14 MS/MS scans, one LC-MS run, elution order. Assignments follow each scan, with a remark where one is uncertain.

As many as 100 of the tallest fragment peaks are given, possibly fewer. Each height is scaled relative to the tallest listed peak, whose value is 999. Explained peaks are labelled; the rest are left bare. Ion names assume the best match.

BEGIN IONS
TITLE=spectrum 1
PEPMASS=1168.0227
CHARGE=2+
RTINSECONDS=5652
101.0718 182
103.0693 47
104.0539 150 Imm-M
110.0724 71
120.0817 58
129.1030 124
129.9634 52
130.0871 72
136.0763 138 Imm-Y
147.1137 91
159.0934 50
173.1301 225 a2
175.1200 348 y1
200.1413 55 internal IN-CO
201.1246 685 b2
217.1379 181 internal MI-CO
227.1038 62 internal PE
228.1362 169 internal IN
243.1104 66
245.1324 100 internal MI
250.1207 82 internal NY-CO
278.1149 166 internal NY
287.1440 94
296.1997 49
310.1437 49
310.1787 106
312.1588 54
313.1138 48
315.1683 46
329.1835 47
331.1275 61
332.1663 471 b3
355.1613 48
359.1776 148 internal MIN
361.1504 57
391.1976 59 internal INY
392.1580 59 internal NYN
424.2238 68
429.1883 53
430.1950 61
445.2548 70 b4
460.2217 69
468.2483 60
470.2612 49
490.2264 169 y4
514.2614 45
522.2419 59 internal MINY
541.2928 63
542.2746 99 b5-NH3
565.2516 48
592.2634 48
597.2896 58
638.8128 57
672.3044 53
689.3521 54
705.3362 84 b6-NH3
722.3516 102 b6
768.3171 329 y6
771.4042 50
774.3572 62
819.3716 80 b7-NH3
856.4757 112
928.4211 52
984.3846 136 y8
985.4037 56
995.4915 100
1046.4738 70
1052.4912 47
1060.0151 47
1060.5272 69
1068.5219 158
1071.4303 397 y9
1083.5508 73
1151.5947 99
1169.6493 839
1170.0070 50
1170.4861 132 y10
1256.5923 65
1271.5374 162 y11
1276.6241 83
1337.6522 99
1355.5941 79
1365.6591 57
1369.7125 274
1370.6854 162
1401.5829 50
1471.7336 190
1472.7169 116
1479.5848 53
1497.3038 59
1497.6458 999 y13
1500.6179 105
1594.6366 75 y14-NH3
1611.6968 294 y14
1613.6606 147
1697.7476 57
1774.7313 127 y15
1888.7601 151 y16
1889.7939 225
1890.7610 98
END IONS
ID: TVMINYNPETVSTDYDEADR via the M+2 peak
Reliability: confident
Modifications: none | Matched intensity: 52% | Cleavages seen: 13 of 19

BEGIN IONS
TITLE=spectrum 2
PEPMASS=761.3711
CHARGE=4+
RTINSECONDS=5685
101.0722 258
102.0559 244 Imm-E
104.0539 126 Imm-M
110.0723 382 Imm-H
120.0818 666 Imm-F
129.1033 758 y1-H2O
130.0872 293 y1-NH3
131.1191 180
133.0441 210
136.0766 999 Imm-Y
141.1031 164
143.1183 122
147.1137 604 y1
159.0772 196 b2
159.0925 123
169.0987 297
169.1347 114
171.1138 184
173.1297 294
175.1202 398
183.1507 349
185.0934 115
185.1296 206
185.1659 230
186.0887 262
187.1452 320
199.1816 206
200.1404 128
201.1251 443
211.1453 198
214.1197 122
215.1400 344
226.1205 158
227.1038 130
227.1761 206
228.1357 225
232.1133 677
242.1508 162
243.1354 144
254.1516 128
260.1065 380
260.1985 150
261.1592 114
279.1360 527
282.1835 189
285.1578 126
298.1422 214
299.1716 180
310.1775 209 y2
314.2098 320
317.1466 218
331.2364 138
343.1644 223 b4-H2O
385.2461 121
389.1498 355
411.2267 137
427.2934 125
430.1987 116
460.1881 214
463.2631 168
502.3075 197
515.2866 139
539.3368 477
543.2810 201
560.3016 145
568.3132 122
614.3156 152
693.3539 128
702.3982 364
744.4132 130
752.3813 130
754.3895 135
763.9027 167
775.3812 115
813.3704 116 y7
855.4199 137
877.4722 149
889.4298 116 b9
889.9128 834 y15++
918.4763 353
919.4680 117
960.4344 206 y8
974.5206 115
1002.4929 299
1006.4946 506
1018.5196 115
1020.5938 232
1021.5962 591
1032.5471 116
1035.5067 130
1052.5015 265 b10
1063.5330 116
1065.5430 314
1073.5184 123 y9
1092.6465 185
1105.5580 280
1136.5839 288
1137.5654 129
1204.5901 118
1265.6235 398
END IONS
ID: TGTTIGDKDYPIPPNHEMIFTTDDAYK via the M+2 peak
Reliability: probable
Modifications: none | Matched intensity: 26% | Cleavages seen: 9 of 26

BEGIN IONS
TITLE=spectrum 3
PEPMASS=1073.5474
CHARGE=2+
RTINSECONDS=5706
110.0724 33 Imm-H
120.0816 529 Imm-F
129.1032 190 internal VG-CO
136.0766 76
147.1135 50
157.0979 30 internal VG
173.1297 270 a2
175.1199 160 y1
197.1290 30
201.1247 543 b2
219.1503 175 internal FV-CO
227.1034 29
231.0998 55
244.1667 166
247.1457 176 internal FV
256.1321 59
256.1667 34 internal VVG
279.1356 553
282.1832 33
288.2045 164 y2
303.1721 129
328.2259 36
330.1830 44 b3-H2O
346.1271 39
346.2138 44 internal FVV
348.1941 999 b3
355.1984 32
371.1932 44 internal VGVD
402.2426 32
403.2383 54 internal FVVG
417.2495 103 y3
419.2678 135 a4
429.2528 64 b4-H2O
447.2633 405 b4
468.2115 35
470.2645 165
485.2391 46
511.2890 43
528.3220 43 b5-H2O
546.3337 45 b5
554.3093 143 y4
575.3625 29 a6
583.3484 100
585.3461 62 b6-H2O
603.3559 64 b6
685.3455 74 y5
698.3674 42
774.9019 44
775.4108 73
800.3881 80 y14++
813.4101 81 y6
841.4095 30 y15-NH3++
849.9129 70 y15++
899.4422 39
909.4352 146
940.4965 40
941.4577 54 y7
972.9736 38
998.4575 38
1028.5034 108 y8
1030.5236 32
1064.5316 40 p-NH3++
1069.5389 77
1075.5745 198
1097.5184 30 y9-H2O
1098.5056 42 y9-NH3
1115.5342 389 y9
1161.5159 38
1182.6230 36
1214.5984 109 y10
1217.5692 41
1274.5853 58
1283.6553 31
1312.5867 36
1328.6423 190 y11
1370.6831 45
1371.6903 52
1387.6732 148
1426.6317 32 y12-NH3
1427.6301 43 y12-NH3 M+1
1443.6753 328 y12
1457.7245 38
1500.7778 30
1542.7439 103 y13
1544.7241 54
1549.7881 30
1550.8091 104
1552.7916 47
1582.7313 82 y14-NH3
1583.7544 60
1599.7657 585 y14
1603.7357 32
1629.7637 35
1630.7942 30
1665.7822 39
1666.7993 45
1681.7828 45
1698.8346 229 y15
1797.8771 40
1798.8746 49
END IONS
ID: SIFVVGVDNVSSQQMHEIR via the M+1 peak
Reliability: confident
Modifications: none | Matched intensity: 67% | Cleavages seen: 17 of 18

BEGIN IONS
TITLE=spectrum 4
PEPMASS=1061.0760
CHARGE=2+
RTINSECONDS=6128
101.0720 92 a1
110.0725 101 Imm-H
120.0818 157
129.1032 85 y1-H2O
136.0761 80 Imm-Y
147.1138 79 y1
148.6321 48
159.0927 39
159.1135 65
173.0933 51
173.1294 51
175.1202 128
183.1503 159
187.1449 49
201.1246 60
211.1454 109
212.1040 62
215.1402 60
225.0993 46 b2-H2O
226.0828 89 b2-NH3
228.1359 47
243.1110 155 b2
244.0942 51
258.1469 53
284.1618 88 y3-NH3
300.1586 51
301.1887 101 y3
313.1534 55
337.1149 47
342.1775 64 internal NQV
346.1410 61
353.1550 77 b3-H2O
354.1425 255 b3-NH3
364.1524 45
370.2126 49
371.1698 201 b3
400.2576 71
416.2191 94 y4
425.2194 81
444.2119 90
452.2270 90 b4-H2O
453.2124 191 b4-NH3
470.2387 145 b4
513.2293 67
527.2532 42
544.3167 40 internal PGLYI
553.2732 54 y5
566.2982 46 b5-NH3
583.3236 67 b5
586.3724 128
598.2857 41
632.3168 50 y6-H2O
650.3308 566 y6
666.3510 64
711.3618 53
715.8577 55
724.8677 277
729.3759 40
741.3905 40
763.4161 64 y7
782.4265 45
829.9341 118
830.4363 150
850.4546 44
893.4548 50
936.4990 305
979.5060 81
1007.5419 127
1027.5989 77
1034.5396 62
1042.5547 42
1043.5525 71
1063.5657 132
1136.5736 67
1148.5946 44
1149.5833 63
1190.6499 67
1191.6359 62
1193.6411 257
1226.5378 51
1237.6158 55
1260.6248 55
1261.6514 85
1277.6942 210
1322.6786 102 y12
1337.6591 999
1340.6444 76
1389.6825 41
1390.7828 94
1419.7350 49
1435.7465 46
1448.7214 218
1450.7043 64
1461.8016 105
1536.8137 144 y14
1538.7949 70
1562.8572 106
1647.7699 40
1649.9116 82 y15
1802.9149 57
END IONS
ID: QNQVITIEPGLYIPHDGPK via the M+2 peak
Reliability: confident
Modifications: none | Matched intensity: 32% | Cleavages seen: 11 of 18

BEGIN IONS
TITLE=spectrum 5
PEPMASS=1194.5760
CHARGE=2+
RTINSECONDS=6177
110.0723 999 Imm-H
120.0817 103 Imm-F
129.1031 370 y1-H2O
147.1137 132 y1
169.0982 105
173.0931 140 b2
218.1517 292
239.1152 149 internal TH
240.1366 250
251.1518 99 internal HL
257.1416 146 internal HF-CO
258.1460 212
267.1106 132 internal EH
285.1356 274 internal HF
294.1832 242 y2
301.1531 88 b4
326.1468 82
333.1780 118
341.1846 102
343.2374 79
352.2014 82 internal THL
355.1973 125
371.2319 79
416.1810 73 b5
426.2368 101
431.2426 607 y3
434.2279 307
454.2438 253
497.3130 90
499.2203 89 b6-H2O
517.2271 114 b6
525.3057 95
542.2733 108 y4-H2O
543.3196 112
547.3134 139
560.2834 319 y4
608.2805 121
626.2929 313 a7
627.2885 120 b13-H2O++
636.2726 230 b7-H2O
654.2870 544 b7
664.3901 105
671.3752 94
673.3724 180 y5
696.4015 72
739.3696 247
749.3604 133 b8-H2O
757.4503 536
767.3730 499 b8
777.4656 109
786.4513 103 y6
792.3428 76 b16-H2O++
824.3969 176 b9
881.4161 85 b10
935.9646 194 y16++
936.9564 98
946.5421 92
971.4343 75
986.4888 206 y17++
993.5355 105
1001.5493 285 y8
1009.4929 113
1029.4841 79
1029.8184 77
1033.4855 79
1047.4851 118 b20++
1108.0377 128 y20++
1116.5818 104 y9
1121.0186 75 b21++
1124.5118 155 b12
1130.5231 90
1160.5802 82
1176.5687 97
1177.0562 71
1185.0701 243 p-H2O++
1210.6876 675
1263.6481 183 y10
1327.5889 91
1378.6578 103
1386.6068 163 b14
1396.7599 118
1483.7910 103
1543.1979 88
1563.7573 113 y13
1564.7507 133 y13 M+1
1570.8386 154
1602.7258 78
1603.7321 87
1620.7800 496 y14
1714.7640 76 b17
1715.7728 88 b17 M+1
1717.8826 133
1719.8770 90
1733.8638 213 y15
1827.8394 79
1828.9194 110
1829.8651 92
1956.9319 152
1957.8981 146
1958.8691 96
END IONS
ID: ATAGDTHLGGQDFDTNLLEHFK via the M+1 peak
Reliability: confident
Modifications: none | Matched intensity: 57% | Cleavages seen: 17 of 21

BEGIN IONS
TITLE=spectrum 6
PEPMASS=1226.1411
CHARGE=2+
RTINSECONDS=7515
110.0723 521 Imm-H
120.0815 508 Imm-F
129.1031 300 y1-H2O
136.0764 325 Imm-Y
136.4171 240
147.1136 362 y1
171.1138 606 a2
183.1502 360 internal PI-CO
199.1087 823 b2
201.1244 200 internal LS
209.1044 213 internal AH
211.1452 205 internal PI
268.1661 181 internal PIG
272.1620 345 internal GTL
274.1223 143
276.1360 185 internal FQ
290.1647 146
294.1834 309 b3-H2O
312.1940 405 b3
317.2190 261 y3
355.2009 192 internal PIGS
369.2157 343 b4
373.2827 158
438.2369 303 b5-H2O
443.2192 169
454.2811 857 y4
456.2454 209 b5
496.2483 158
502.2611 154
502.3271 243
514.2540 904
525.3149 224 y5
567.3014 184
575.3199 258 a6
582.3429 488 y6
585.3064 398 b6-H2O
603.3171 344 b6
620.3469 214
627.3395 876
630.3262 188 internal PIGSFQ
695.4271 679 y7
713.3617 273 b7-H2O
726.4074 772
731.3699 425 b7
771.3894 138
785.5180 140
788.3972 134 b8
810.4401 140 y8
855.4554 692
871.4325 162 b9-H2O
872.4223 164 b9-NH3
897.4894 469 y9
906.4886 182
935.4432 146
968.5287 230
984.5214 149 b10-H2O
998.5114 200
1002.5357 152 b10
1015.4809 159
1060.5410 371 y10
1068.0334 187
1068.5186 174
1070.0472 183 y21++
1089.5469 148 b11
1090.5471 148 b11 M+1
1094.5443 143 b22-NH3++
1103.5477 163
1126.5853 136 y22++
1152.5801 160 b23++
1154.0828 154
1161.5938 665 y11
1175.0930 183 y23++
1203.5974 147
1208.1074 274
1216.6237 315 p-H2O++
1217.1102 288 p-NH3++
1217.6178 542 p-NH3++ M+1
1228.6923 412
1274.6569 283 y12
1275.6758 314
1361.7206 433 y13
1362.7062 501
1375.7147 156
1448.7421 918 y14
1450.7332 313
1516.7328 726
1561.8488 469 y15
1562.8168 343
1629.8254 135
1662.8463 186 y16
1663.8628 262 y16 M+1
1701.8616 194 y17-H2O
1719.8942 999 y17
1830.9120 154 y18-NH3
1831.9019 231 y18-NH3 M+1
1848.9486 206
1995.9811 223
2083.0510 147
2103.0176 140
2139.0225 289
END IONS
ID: TPIGSFQGTLSSLTYSDLGAHAVK via the M+1 peak
Reliability: confident
Modifications: none | Matched intensity: 64% | Cleavages seen: 22 of 23

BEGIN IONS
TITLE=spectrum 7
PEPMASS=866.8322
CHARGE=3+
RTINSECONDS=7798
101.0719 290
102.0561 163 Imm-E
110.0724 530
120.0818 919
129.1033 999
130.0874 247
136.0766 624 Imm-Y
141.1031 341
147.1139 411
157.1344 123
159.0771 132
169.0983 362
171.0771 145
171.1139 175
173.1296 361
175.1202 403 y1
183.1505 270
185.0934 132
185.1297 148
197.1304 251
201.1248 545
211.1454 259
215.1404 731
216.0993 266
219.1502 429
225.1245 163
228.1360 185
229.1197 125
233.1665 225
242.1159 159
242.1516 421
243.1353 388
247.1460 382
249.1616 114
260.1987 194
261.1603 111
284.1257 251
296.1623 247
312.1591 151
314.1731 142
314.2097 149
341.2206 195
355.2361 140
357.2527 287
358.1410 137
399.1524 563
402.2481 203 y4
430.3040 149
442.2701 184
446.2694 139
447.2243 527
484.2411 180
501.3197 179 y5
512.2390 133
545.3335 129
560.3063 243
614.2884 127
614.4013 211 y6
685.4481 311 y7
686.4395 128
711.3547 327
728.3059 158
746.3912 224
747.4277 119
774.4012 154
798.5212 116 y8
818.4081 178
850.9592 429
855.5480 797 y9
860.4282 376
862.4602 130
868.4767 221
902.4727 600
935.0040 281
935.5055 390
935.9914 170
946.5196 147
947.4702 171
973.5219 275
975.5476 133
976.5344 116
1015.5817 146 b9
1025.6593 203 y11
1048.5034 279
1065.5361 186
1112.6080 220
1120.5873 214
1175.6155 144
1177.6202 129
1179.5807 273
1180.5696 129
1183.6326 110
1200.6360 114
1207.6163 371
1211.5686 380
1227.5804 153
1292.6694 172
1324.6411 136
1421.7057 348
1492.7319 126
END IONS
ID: IKPGYTLIEPTSGNTGIGLALVGAVR via the M+1 peak
Reliability: probable
Modifications: none | Matched intensity: 13% | Cleavages seen: 9 of 25

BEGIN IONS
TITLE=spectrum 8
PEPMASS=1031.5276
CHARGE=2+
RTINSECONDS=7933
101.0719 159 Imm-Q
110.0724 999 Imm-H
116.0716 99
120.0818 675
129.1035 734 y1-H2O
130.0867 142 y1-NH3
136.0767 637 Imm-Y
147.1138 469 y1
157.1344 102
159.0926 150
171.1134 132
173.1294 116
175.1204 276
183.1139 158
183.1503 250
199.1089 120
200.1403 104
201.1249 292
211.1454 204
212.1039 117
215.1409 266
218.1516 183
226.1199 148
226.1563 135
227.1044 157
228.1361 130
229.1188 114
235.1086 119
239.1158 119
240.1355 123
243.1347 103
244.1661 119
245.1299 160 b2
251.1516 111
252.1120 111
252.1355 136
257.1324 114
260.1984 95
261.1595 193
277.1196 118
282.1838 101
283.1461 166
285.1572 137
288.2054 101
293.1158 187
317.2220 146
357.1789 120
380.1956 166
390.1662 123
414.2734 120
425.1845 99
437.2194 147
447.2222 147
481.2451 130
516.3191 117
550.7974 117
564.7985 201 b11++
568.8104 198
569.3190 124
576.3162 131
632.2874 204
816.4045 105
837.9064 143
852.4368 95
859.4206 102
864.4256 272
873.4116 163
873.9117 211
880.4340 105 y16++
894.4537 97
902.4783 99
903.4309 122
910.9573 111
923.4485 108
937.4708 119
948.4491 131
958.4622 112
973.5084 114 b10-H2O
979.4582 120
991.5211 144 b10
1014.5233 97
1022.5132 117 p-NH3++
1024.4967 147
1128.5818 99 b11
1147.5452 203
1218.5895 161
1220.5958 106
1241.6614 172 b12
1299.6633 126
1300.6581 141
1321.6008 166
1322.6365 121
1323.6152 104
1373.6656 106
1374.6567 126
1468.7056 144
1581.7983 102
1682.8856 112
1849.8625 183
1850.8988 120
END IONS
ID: IMGLDLPHGGHLSHGYQTK via the M+1 peak
Reliability: unlikely
Other possibilities: IMGLDLPHGGHLSHGYQ[Deamidated]TK [unlikely]
Either deamidation, or the instrument picked a heavier isotope.

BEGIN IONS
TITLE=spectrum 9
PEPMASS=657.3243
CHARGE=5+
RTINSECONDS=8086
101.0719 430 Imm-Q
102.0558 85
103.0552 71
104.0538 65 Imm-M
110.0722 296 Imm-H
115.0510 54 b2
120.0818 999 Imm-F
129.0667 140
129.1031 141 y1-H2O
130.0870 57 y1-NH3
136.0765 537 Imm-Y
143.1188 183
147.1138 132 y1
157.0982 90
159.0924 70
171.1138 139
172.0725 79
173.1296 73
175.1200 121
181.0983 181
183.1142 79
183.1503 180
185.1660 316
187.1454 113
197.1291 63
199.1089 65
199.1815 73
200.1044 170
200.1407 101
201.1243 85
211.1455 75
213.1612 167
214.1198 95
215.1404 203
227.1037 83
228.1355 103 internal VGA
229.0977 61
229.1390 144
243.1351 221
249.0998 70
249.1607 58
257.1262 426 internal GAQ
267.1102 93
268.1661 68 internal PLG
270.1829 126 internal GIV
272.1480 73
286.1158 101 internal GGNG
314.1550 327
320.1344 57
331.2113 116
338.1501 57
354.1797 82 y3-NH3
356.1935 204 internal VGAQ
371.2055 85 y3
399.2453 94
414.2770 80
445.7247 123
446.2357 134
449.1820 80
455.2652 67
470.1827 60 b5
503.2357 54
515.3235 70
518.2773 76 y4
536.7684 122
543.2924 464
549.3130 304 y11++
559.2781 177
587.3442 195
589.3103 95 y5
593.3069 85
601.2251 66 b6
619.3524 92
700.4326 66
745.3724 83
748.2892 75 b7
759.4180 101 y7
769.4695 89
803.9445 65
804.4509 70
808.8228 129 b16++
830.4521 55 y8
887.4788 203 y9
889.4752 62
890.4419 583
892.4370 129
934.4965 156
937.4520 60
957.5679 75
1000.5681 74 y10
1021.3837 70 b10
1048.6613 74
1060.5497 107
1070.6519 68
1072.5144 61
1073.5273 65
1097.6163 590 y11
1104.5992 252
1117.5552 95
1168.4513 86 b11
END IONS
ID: GGSMHMFTN[Deamidated]GFYGGNGIVGAQVPLGAGLAFSHK via the M+2 peak
Reliability: probable
Modifications: deamidation on N9 | Matched intensity: 41% | Cleavages seen: 16 of 32

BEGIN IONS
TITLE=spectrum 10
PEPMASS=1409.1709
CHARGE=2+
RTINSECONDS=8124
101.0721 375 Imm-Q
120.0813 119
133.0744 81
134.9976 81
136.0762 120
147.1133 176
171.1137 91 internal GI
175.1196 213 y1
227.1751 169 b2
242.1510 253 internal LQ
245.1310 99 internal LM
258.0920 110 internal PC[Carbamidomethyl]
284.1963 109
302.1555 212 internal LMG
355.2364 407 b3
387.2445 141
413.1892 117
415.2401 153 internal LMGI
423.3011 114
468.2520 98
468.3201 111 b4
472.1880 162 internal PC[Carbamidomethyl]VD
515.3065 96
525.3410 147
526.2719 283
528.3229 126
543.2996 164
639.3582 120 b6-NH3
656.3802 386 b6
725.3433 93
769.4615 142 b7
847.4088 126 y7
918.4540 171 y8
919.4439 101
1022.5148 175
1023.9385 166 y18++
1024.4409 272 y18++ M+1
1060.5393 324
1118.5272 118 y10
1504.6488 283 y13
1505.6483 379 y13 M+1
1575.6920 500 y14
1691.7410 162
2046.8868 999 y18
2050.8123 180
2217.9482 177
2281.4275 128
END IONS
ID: LLQLMGIPC[Carbamidomethyl]VDAPC[Carbamidomethyl]EAEAQC[Carbamidomethyl]AELAR via the M+2 peak
Reliability: probable
Modifications: carbamidomethylation on C9, carbamidomethylation on C14 and carbamidomethylation on C20 | Matched intensity: 65% | Cleavages seen: 11 of 24

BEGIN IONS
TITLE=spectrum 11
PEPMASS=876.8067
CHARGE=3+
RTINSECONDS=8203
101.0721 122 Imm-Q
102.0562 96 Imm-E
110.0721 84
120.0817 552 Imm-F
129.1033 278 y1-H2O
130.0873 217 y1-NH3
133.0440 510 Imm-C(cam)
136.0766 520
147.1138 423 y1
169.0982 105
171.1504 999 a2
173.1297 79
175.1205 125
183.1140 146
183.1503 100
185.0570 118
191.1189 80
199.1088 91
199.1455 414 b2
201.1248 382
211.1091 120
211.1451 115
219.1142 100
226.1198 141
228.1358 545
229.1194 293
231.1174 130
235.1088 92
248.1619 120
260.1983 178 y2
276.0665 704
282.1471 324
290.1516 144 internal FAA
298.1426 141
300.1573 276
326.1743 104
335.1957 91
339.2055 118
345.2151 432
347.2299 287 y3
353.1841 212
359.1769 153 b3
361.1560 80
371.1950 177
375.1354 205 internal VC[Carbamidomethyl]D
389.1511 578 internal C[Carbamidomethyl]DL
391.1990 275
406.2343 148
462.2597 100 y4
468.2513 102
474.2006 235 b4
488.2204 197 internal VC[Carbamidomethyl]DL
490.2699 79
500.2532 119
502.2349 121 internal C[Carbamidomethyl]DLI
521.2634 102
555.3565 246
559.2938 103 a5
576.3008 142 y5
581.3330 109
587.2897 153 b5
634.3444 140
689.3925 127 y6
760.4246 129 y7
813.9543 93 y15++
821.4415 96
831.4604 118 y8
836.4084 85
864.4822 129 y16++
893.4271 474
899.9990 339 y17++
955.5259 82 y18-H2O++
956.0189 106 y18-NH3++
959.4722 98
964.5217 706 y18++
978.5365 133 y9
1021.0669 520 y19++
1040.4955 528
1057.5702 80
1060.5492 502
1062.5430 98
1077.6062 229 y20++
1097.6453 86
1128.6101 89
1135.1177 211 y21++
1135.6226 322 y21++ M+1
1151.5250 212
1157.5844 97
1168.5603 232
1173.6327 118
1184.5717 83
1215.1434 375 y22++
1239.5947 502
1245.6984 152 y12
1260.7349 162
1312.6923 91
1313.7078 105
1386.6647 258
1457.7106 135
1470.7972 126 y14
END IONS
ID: VVC[Carbamidomethyl]DLIEATRPQPGLFAALNDSIK via the M+1 peak
Reliability: confident
Modifications: carbamidomethylation on C3 | Matched intensity: 47% | Cleavages seen: 19 of 23

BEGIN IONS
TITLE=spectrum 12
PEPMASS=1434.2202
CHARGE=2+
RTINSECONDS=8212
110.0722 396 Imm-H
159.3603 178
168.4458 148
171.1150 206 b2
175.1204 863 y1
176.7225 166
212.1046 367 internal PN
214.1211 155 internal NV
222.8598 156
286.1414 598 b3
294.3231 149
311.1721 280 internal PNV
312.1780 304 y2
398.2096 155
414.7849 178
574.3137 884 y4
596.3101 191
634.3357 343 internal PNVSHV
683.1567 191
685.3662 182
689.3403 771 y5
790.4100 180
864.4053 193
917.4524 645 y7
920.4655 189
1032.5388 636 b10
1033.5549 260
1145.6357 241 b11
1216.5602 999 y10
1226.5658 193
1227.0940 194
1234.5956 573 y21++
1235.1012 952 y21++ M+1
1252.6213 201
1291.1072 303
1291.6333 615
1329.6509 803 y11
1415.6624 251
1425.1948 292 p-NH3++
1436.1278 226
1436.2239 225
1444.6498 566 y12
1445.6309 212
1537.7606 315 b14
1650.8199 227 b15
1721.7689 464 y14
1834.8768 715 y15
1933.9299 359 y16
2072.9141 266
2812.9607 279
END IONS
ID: GLDIPNVSHVINYDLPSDIDDYVHR via the M+1 peak
Reliability: confident
Modifications: none | Matched intensity: 70% | Cleavages seen: 14 of 24

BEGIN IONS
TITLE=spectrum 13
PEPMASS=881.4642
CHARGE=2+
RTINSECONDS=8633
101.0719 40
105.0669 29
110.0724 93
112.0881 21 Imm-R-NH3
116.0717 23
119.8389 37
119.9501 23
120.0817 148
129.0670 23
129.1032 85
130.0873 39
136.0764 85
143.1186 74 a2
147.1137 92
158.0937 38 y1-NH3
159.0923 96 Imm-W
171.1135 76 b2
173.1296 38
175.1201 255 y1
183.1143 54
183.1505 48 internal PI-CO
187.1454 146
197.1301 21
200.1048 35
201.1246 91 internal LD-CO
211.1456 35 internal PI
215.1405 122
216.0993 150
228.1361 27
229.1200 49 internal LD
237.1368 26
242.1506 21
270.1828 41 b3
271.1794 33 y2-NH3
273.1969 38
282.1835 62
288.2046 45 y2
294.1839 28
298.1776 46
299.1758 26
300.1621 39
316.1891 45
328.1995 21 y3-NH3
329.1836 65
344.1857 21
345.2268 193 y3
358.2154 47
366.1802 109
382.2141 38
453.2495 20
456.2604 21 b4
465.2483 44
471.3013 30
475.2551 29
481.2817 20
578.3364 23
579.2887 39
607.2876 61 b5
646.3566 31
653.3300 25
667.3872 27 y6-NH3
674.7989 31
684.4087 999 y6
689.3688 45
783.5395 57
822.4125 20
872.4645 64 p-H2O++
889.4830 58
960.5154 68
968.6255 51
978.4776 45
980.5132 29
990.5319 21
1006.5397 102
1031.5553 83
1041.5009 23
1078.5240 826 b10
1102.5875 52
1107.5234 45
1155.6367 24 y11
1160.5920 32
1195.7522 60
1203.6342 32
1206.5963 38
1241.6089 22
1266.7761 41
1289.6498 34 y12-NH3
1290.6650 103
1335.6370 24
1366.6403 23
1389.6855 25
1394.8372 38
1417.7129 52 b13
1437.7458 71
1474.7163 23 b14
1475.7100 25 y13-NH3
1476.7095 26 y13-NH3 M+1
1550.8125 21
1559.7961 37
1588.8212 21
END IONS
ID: GLVWEGSVLDPIEGIR, carrying a sodium ion in place of a proton (+21.982 Da) at an undetermined site
Reliability: probable

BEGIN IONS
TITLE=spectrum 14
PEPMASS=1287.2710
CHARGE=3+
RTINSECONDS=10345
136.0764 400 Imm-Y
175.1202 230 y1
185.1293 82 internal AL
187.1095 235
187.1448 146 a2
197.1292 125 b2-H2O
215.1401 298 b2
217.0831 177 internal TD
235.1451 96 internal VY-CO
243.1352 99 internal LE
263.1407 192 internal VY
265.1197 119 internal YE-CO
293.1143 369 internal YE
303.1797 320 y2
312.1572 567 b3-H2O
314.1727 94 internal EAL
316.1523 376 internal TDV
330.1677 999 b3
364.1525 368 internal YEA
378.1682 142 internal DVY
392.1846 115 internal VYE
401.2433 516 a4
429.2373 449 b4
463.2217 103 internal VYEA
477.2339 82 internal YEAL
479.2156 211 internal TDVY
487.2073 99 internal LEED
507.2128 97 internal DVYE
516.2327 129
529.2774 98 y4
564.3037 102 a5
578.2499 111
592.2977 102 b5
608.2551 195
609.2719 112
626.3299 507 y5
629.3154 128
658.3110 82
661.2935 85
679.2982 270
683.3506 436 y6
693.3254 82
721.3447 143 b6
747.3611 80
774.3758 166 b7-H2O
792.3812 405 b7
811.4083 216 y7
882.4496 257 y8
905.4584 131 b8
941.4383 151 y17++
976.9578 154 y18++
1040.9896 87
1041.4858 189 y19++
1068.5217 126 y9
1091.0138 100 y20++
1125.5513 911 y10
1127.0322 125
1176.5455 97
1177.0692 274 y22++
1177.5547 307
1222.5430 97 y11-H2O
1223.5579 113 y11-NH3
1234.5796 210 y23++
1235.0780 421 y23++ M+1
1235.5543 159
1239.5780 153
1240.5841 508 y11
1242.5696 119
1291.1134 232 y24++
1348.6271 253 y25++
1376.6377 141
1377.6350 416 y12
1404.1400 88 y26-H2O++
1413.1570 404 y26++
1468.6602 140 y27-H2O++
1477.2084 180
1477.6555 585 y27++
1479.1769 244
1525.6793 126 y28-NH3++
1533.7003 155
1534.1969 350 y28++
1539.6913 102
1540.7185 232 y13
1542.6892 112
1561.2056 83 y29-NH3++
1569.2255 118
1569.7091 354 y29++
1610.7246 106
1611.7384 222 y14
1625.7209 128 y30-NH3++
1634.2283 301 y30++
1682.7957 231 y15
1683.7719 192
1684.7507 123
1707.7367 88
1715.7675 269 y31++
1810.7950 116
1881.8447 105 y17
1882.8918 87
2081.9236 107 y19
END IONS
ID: ITDVYEALEEDIDTAVEAAQAAYHN[Deamidated]GWAQGPPEQR via the M+1 peak
Reliability: probable
Modifications: deamidation on N25 | Matched intensity: 80% | Cleavages seen: 30 of 34

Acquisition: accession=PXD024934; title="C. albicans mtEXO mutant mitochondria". The sample was prepared from Candida albicans. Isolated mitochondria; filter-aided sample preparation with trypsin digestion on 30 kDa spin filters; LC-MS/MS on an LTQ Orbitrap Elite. Recorded for this sample: material: isolated mitochondria; extract: FASP trypsin digest. Protease: trypsin. Which instrument and fragmentation? LTQ Orbitrap Elite and HCD.